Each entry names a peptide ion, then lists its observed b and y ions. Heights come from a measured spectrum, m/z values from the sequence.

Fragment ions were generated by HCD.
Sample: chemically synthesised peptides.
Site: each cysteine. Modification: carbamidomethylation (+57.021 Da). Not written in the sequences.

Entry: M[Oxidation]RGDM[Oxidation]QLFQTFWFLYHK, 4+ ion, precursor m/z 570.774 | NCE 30
> 147.11/4480 y(1)
> 284.17/2177 y(2)
> 312.12/5024 b(5)²⁺
> 376.15/1735 b(6)²⁺
> 447.24/4624 y(3)
> 447.24/4624 y(6)²⁺
> 476.19/6284 b(4)
> 553.29/1440 y(12)³⁺
> 560.32/3320 y(4)
> 623.23/3794 b(5)
> 707.39/10000 y(5)
> 708.86/3853 y(10)²⁺
> 751.29/7803 b(6)
> 765.40/1910 y(11)²⁺
> 893.47/7583 y(6)
> 1040.54/2242 y(7)
> 1141.58/5244 y(8)

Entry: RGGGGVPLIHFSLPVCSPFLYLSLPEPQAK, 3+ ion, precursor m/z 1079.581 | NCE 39
> 147.11/303 y(1)
> 218.15/995 y(2)
> 242.63/51 b(6)²⁺
> 291.16/1180 b(7)²⁺
> 347.70/388 b(8)²⁺
> 385.19/298 b(5)
> 404.25/213 b(9)²⁺
> 443.26/10000 y(4)
> 472.77/6948 b(10)²⁺
> 484.26/3093 b(6)
> 546.31/1968 b(11)²⁺
> 572.30/425 y(5)
> 581.32/2598 b(7)
> 589.83/2903 b(12)²⁺
> 646.37/889 b(13)²⁺
> 669.36/4443 y(6)
> 694.40/4438 b(8)
> 694.89/506 b(14)²⁺
> 703.39/440 y(12)²⁺
> 744.43/507 b(15)²⁺
> 782.44/692 y(7)
> 807.48/9224 b(9)
> 824.44/192 b(16)²⁺
> 867.96/347 b(17)²⁺
> 869.47/775 y(8)
> 944.54/1050 b(10)
> 982.56/446 y(9)
> 990.02/403 b(19)²⁺
> 1046.56/249 b(20)²⁺
> 1091.61/300 b(11)
> 1145.62/347 y(10)
> 1178.64/365 b(12)
> 1258.70/123 y(11)
> 1291.73/994 b(13)
> 1405.77/62 y(12)
> 1487.85/126 b(15)
> 1502.83/236 y(13)
> 1589.86/94 y(14)

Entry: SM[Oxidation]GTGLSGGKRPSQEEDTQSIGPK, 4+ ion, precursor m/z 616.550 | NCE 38
> 147.11/1096 y(1)
> 235.07/1794 b(2)
> 244.17/4888 y(2)
> 292.10/319 b(3)
> 301.19/10000 y(3)
> 414.27/1837 y(4)
> 450.17/327 b(5)
> 501.30/3313 y(5)
> 552.26/323 y(10)²⁺
> 563.25/198 b(6)
> 573.29/323 b(12)²⁺
> 605.31/731 y(17)³⁺
> 616.29/1036 y(11)²⁺
> 616.81/478 b(13)²⁺
> 629.36/1943 y(6)
> 634.32/1307 y(18)³⁺
> 672.01/260 y(19)³⁺
> 691.02/700 y(20)³⁺
> 730.41/2264 y(7)
> 743.71/909 y(22)³⁺
> 786.39/537 y(14)²⁺
> 845.44/2568 y(8)
> 878.94/464 y(16)²⁺
> 892.42/528 b(10)
> 907.46/1831 y(17)²⁺
> 950.97/4280 y(18)²⁺
> 974.48/1010 y(9)
> 1007.51/535 y(19)²⁺
> 1036.02/1116 y(20)²⁺
> 1103.52/568 y(10)
> 1188.58/370 y(23)²⁺
> 1415.66/250 y(13)

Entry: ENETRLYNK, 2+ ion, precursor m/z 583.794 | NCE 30
> 147.11/10000 y(1)
> 261.16/4629 y(2)
> 519.27/5806 y(8)²⁺
> 743.37/2329 b(6)
> 906.43/8657 b(7)
> 923.49/1689 y(7)
> 1020.47/6440 b(8)

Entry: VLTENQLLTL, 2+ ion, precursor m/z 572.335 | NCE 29
> 132.10/10000 y(1)
> 233.15/4680 y(2)
> 314.21/859 b(3)
> 443.25/1224 b(4)
> 685.35/1995 b(6)
> 798.44/6523 b(7)
> 911.52/2795 b(8)

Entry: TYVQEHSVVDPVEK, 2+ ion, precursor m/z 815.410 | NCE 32
> 147.11/1108 y(1)
> 265.12/3379 b(2)
> 276.16/2979 y(2)
> 364.19/802 b(3)
> 375.22/456 y(3)
> 472.28/10000 y(4)
> 472.73/95 b(8)²⁺
> 492.25/377 b(4)
> 505.27/284 y(9)²⁺
> 569.79/85 y(10)²⁺
> 579.77/505 b(10)²⁺
> 587.30/1143 y(5)
> 621.29/529 b(5)
> 628.30/177 b(11)²⁺
> 633.82/460 y(11)²⁺
> 683.35/1637 y(12)²⁺
> 686.37/861 y(6)
> 758.35/1156 b(6)
> 764.89/261 y(13)²⁺
> 785.44/615 y(7)
> 845.38/1202 b(7)
> 872.47/1797 y(8)
> 944.45/1071 b(8)
> 1009.53/2041 y(9)
> 1043.52/1317 b(9)
> 1138.57/1045 y(10)
> 1158.54/4719 b(10)
> 1255.60/88 b(11)
> 1266.63/607 y(11)
> 1354.66/515 b(12)
> 1365.70/339 y(12)
> 1483.71/161 b(13)

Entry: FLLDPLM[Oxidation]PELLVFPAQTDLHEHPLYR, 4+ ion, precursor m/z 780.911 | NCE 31
> 175.12/556 y(1)
> 261.16/2020 b(2)
> 338.18/129 y(2)
> 343.19/72 y(5)²⁺
> 374.24/333 b(3)
> 476.24/124 y(7)²⁺
> 489.27/961 b(4)
> 526.27/2607 y(13)³⁺
> 532.79/431 y(8)²⁺
> 548.32/1542 y(4)
> 575.29/1586 y(14)³⁺
> 590.30/122 y(9)²⁺
> 640.82/438 y(10)²⁺
> 685.38/839 y(5)
> 699.41/1108 b(6)
> 704.85/668 y(11)²⁺
> 740.37/1015 y(12)²⁺
> 759.07/217 y(19)³⁺
> 788.90/10000 y(13)²⁺
> 808.08/181 y(20)³⁺
> 814.42/552 y(6)
> 846.44/2174 b(7)
> 862.43/5015 y(14)²⁺
> 878.12/272 y(22)³⁺
> 911.97/1959 y(15)²⁺
> 916.47/99 y(23)³⁺
> 928.49/101 b(24)³⁺
> 951.48/566 y(7)
> 968.51/974 y(16)²⁺
> 1025.05/512 y(17)²⁺
> 1064.56/370 y(8)
> 1072.54/815 b(9)
> 1089.57/97 y(18)²⁺
> 1138.10/1003 y(19)²⁺
> 1179.59/163 y(9)
> 1185.62/1294 b(10)
> 1280.64/366 y(10)
> 1298.71/875 b(11)
> 1397.77/394 b(12)
> 1479.73/104 y(12)
> 1576.79/340 y(13)

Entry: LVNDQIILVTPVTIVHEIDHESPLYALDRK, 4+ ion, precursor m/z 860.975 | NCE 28
> 147.11/1387 y(1)
> 213.16/5479 b(2)
> 303.21/1835 y(2)
> 327.20/1160 b(3)
> 442.23/1395 b(4)
> 570.29/2915 b(5)
> 683.37/2571 b(6)
> 778.08/5776 y(20)³⁺
> 778.91/1033 y(13)²⁺
> 811.76/3462 y(21)³⁺
> 843.43/1188 y(14)²⁺
> 855.13/1160 b(23)³⁺
> 909.54/941 b(8)
> 911.96/1580 y(15)²⁺
> 961.49/2363 y(16)²⁺
> 975.56/2354 y(8)
> 1057.10/911 b(19)²⁺
> 1062.59/2620 y(9)
> 1068.56/2428 y(18)²⁺
> 1118.09/1002 y(19)²⁺
> 1166.62/10000 y(20)²⁺
> 1217.14/4463 y(21)²⁺
> 1266.68/4656 y(22)²⁺
> 1323.22/1775 y(23)²⁺
> 1379.76/1431 y(24)²⁺

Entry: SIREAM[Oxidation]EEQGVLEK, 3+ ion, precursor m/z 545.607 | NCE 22
> 147.11/2242 y(1)
> 201.12/1604 b(2)
> 276.16/1886 y(2)
> 279.16/343 b(5)²⁺
> 337.20/1318 y(6)²⁺
> 352.67/5107 b(6)²⁺
> 357.22/891 b(3)
> 389.24/3413 y(3)
> 401.72/563 y(7)²⁺
> 417.19/5303 b(7)²⁺
> 466.24/649 y(8)²⁺
> 481.72/8340 b(8)²⁺
> 486.27/511 b(4)
> 488.31/676 y(4)
> 539.76/879 y(9)²⁺
> 557.30/2915 b(5)
> 574.26/1968 b(10)²⁺
> 575.28/343 y(10)²⁺
> 623.79/1929 b(11)²⁺
> 639.80/180 y(11)²⁺
> 673.39/10000 y(6)
> 680.33/773 b(12)²⁺
> 704.34/3518 b(6)
> 717.85/5269 y(12)²⁺
> 744.85/891 b(13)²⁺
> 802.43/2991 y(7)
> 833.38/2800 b(7)
> 931.47/3560 y(8)
> 962.42/1471 b(8)
> 1147.50/281 b(10)
> 1246.57/242 b(11)

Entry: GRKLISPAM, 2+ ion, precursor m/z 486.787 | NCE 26
> 150.06/1304 y(1)
> 214.13/167 b(2)
> 221.10/446 y(2)
> 318.15/4490 y(3)
> 328.22/174 b(6)²⁺
> 342.22/133 b(3)
> 376.74/1919 b(7)²⁺
> 405.18/2029 y(4)
> 412.26/10000 b(8)²⁺
> 455.31/321 b(4)
> 518.26/77 y(5)
> 568.39/2634 b(5)
> 655.42/4519 b(6)
> 752.48/67 b(7)
> 759.44/115 y(7)
> 823.51/1342 b(8)

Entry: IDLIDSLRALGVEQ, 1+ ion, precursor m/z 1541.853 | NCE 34
> 229.12/607 b(2)
> 276.12/200 y(2)
> 342.20/1768 b(3)
> 455.29/327 b(4)
> 545.29/144 y(5)
> 570.31/442 b(5)
> 616.33/141 y(6)
> 657.35/645 b(6)
> 770.43/179 b(7)
> 772.43/452 y(7)
> 885.52/598 y(8)
> 926.53/1450 b(8)
> 972.55/10000 y(9)
> 997.57/330 b(9)
> 1087.57/457 y(10)
> 1110.65/267 b(10)
> 1167.67/724 b(11)
> 1200.66/168 y(11)
> 1266.74/348 b(12)
> 1313.74/9316 y(12)
> 1395.78/2211 b(13)
> 1428.77/266 y(13)

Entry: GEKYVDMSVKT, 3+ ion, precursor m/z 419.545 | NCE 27
> 120.07/2891 y(1)
> 187.07/1414 b(2)
> 217.63/939 y(4)²⁺
> 248.16/6514 y(2)
> 283.15/718 y(5)²⁺
> 289.15/196 b(5)²⁺
> 315.17/1262 b(3)
> 346.67/762 b(6)²⁺
> 347.23/1902 y(3)
> 412.19/342 b(7)²⁺
> 434.26/10000 y(4)
> 478.23/4048 b(4)
> 535.78/1329 y(9)²⁺
> 565.30/3882 y(5)
> 577.30/2812 b(5)
> 680.33/2705 y(6)
> 692.33/8579 b(6)
> 779.40/363 y(7)
> 823.37/809 b(7)
> 942.46/247 y(8)